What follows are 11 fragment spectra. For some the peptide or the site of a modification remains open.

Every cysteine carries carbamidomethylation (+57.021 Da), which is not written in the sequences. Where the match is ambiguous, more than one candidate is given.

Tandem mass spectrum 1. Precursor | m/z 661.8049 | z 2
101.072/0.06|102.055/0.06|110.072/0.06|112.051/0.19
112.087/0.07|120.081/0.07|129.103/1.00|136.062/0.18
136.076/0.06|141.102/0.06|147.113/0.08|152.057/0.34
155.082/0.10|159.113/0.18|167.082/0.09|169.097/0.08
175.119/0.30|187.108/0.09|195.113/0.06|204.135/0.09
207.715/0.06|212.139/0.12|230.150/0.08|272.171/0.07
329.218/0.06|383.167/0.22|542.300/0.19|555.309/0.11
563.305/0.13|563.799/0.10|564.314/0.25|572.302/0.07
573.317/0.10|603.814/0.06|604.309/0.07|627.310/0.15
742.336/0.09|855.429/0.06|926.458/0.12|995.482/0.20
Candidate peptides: {"KTS[Phospho]ALDSTYTR": "very strong"}
Mass error: +2.8 ppm
Share of listed intensity explained: 27%
Backbone bonds with an ion: 6 of 10
Identified fragments:
m/z 175.119: y1
m/z 627.310: y5
m/z 742.336: y6
m/z 855.429: y7
m/z 926.458: y8
m/z 230.150: b2
m/z 995.482: y9-H3PO4
m/z 212.139: b2-H2O
m/z 383.167: b7-H2O^2
m/z 112.087: imm(R-NH3)
m/z 136.076: imm(Y)

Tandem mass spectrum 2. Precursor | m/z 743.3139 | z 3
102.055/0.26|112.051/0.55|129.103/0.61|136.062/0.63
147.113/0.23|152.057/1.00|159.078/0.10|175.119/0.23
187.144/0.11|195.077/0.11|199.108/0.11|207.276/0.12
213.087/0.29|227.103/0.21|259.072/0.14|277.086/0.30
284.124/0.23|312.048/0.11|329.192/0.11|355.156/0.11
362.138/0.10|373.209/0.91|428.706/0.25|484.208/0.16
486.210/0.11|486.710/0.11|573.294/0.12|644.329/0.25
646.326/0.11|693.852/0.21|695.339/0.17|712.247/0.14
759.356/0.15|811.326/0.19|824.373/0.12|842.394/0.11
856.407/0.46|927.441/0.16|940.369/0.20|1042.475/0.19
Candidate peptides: {"KATS[Phospho]EDVEM[Oxidation]VDAPDAAEPEK": "weak", "KAT[Phospho]SEDVEM[Oxidation]VDAPDAAEPEK": "very weak"}
Identified fragments (first sequence):
m/z 147.113: y1
m/z 373.209: y3
m/z 573.294: y5
m/z 644.329: y6
m/z 759.356: y7
m/z 856.407: y8
m/z 428.706: y8^2
m/z 927.441: y9
m/z 1042.475: y10
m/z 712.247: b6
m/z 811.326: b7
m/z 940.369: b8
m/z 129.103: y1-H2O
m/z 842.394: b8-H3PO4
m/z 284.124: internal-DAP
m/z 362.138: internal-M[Oxidation]VD
m/z 484.208: internal-PDAAE
m/z 102.055: imm(E)

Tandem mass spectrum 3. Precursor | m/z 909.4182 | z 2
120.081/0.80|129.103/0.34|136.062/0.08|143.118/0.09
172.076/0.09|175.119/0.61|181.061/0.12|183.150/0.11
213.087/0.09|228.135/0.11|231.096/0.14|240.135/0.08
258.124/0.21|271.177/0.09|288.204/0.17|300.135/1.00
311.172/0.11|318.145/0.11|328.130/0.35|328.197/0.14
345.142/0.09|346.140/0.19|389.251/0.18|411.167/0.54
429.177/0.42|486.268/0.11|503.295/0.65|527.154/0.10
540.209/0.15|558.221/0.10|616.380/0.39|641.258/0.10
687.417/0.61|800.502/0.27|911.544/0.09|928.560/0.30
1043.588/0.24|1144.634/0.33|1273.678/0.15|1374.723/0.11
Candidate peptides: {"[Acetyl]-SS[Phospho]FTETDQLAINTIR": "weak", "[Acetyl]-S[Phospho]SFTETDQLAINTIR": "weak"}
Identified fragments (first sequence):
m/z 175.119: y1
m/z 288.204: y2
m/z 389.251: y3
m/z 503.295: y4
m/z 616.380: y5
m/z 687.417: y6
m/z 800.502: y7
m/z 928.560: y8
m/z 1043.588: y9
m/z 1144.634: y10
m/z 1273.678: y11
m/z 1374.723: y12
m/z 271.177: y2-NH3
m/z 486.268: y4-NH3
m/z 346.140: b3-H3PO4
m/z 527.154: b4-H2O
m/z 213.087: internal-TE-H2O
m/z 228.135: internal-IN
m/z 231.096: internal-TE
m/z 345.142: internal-TDQ
m/z 120.081: imm(F)

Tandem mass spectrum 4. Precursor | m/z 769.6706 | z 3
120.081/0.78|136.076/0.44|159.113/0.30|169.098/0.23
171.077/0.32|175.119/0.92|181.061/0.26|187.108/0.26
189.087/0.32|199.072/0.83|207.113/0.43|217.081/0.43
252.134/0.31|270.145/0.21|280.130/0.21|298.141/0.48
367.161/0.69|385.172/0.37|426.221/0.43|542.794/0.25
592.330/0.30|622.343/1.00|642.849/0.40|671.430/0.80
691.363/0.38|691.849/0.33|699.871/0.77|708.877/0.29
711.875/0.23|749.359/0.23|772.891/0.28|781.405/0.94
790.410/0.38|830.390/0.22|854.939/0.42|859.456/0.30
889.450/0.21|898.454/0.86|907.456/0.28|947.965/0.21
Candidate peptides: {"ES[Phospho]VSFYNTVSRPAS[Phospho]PVGGHR": "moderate", "ESVS[Phospho]FYNTVSRPAS[Phospho]PVGGHR": "very weak", "ESVSFY[Phospho]NTVSRPAS[Phospho]PVGGHR": "very weak"}
Identified fragments (first sequence):
m/z 175.119: y1
m/z 426.221: y4
m/z 622.343: y6
m/z 691.363: y7-H3PO4
m/z 859.456: y9-H3PO4
m/z 691.849: y13-H2O^2
m/z 708.877: y14-H3PO4^2
m/z 749.359: y14-NH3^2
m/z 790.410: y15-H3PO4^2
m/z 830.390: y15-H2O^2
m/z 907.456: y17-H3PO4^2
m/z 199.072: b2-H3PO4
m/z 298.141: b3-H3PO4
m/z 385.172: b4-H3PO4
m/z 159.113: internal-VS-CO
m/z 169.098: internal-PA
m/z 187.108: internal-VS
m/z 120.081: imm(F)
m/z 136.076: imm(Y)

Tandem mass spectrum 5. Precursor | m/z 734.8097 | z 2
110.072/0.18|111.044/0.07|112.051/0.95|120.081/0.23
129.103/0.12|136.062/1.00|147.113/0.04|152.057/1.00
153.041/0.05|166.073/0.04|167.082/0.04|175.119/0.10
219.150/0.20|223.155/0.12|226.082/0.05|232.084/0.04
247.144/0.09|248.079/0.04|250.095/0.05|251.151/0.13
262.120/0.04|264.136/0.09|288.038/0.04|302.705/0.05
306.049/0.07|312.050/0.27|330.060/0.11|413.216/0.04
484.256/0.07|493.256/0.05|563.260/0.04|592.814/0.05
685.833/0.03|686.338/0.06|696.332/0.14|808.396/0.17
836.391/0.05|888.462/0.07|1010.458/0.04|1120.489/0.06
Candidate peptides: {"VFNSSGT[Phospho]PDAHEK": "moderate", "VFNSS[Phospho]GTPDAHEK": "very weak", "VFNS[Phospho]SGTPDAHEK": "very weak"}
Identified fragments (first sequence):
m/z 147.113: y1
m/z 413.216: y3
m/z 484.256: y4
m/z 696.332: y6
m/z 247.144: b2
m/z 129.103: y1-H2O
m/z 836.391: y8-H3PO4
m/z 1010.458: y10-H3PO4
m/z 219.150: a2
m/z 110.072: imm(H)
m/z 120.081: imm(F)

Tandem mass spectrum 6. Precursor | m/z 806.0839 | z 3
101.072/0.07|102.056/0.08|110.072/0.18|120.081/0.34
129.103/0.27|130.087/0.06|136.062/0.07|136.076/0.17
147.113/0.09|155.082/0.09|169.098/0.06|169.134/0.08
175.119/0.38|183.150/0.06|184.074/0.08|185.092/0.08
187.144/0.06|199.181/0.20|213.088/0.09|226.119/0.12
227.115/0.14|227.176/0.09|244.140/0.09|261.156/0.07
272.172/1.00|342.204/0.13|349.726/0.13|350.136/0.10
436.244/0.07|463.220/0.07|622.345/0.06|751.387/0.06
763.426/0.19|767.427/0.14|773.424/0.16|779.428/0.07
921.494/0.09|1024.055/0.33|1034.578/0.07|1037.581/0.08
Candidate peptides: {"SRPQIVVAADETLVGSRPST[Phospho]PR": "weak", "SRPQIVVAADETLVGSRPS[Phospho]TPR": "very weak"}
Identified fragments (first sequence):
m/z 175.119: y1
m/z 272.172: y2
m/z 244.140: b2
m/z 1037.581: b10
m/z 227.115: b2-NH3
m/z 1024.055: b20-H3PO4^2
m/z 773.424: parent-H3PO4^3
m/z 101.072: imm(Q)
m/z 102.056: imm(E)

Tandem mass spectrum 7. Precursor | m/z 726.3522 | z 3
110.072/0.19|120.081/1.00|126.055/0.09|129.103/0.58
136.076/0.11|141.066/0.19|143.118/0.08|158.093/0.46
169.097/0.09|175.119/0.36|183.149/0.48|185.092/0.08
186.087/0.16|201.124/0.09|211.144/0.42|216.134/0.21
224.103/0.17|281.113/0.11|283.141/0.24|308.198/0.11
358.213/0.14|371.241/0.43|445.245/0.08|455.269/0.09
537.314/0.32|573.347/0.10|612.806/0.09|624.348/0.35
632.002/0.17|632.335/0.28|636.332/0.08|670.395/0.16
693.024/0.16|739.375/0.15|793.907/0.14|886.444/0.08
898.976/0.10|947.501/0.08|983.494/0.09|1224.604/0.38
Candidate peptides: {"NAPPLFSKPSGPFDSPS[Phospho]PVR": "strong", "NAPPLFSKPSGPFDS[Phospho]PSPVR": "very weak"}
Mass error: -0.3 ppm
Share of listed intensity explained: 72%
Backbone bonds with an ion: 4 of 19
Identified fragments (first sequence):
m/z 175.119: y1
m/z 371.241: y3
m/z 186.087: b2
m/z 283.141: b3
m/z 537.314: y5-H3PO4
m/z 624.348: y6-H3PO4
m/z 739.375: y7-H3PO4
m/z 886.444: y8-H3PO4
m/z 983.494: y9-H3PO4
m/z 1224.604: y12-H3PO4
m/z 612.806: y12-H3PO4^2
m/z 793.907: y15-H3PO4^2
m/z 898.976: y17-H3PO4^2
m/z 947.501: y18-H3PO4^2
m/z 158.093: a2
m/z 169.097: internal-AP
m/z 183.149: internal-PL-CO
m/z 185.092: internal-PS
m/z 211.144: internal-PL
m/z 216.134: internal-SK
m/z 308.198: internal-PPL
m/z 358.213: internal-PLF
m/z 445.245: internal-PLFS
m/z 455.269: internal-PPLF
m/z 670.395: internal-PPLFSK
m/z 120.081: imm(F)

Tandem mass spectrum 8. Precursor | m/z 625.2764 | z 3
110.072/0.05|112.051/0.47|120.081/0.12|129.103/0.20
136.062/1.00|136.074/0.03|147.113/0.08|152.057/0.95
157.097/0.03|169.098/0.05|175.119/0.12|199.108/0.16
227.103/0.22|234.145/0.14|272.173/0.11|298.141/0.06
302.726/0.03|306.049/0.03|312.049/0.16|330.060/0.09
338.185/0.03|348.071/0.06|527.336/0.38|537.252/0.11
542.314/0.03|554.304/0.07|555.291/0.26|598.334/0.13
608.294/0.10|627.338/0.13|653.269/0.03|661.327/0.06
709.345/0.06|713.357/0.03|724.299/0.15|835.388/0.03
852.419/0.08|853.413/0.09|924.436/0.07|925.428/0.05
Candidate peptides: {"RTVS[Phospho]EAPEAGSTASTDSK": "weak", "RT[Phospho]VSEAPEAGSTASTDSK": "very weak"}
Identified fragments (first sequence):
m/z 147.113: y1
m/z 234.145: y2
m/z 537.252: y5
m/z 608.294: y6
m/z 709.345: y7
m/z 924.436: y10
m/z 653.269: b5
m/z 724.299: b6
m/z 129.103: y1-H2O
m/z 835.388: y9-H2O
m/z 555.291: b5-H3PO4
m/z 852.419: b8-H3PO4

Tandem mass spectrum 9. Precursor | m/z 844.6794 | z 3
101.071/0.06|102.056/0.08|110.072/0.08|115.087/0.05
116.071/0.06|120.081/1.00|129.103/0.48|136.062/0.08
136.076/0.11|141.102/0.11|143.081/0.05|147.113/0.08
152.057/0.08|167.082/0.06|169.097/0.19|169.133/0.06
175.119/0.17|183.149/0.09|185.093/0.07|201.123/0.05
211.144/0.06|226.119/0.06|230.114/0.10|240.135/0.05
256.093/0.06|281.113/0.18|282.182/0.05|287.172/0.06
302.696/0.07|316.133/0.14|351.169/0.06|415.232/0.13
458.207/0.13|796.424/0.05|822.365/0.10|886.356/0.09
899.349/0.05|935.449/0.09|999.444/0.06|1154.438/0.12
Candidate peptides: {"S[Phospho]ADYDRYDADPAILSDDFAGM[Oxidation]K": "strong"}
Mass error: -1.4 ppm
Share of listed intensity explained: 50%
Backbone bonds with an ion: 4 of 21
Identified fragments:
m/z 147.113: y1
m/z 351.169: y3
m/z 886.356: y8
m/z 999.444: y9
m/z 129.103: y1-H2O
m/z 287.172: y3-CH4SO
m/z 822.365: y8-CH4SO
m/z 935.449: y9-CH4SO
m/z 256.093: b3-H3PO4
m/z 1154.438: b10-H3PO4
m/z 282.182: internal-PAI
m/z 120.081: imm(F)
m/z 136.076: imm(Y)

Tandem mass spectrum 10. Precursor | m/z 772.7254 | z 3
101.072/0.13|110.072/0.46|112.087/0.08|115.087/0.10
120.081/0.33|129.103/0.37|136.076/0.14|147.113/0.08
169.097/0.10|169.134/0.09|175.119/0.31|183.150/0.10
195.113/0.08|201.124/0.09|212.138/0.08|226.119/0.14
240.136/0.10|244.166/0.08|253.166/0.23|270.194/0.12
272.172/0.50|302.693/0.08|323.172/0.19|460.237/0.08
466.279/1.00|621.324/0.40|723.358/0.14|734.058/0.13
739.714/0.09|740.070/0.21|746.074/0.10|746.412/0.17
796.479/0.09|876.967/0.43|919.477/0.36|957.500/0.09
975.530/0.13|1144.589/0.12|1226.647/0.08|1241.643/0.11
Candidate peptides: {"IRPSKVDSDLDSIRST[Phospho]PPPR": "moderate", "IRPSKVDSDLDSIRS[Phospho]TPPPR": "very weak", "IRPSKVDS[Phospho]DLDSIRSTPPPR": "very weak"}
Identified fragments (first sequence):
m/z 175.119: y1
m/z 272.172: y2
m/z 466.279: y4
m/z 270.194: b2
m/z 796.479: b7
m/z 1226.647: b11
m/z 253.166: b2-NH3
m/z 876.967: b16-H3PO4^2
m/z 740.070: parent-H3PO4^3
m/z 112.087: imm(R-NH3)

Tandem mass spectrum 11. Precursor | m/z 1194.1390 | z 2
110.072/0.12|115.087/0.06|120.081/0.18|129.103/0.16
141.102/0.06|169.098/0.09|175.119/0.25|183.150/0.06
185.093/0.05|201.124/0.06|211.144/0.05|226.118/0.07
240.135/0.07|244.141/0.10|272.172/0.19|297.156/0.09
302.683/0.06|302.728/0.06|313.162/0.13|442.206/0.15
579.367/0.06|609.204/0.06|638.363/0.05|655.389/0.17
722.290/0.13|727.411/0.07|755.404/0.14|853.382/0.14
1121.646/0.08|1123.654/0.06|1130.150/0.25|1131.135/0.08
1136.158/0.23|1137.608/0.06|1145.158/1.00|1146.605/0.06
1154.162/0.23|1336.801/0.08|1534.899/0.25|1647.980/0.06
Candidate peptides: {"RSS[Phospho]ESIIPTPVSAITIPAQIAR": "moderate", "RS[Phospho]SESIIPTPVSAITIPAQIAR": "very weak"}
Identified fragments (first sequence):
m/z 175.119: y1
m/z 655.389: y6
m/z 1336.801: y13
m/z 1534.899: y15
m/z 1647.980: y16
m/z 244.141: b2
m/z 853.382: b7
m/z 638.363: y6-NH3
m/z 1123.654: y11-NH3
m/z 313.162: b3-H3PO4
m/z 442.206: b4-H3PO4
m/z 609.204: b5-H2O
m/z 722.290: b6-H2O
m/z 755.404: b7-H3PO4
m/z 1145.158: parent-H3PO4^2
m/z 141.102: internal-PA-CO
m/z 169.098: internal-PA
m/z 183.150: internal-IP-CO
m/z 201.124: internal-SI
m/z 211.144: internal-IP
m/z 297.156: internal-PAQ

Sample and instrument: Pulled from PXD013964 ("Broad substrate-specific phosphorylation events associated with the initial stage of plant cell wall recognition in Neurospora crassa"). Sample source (organism): Neurospora crassa. The protease here was trypsin. Mass spectrometer: Q Exactive.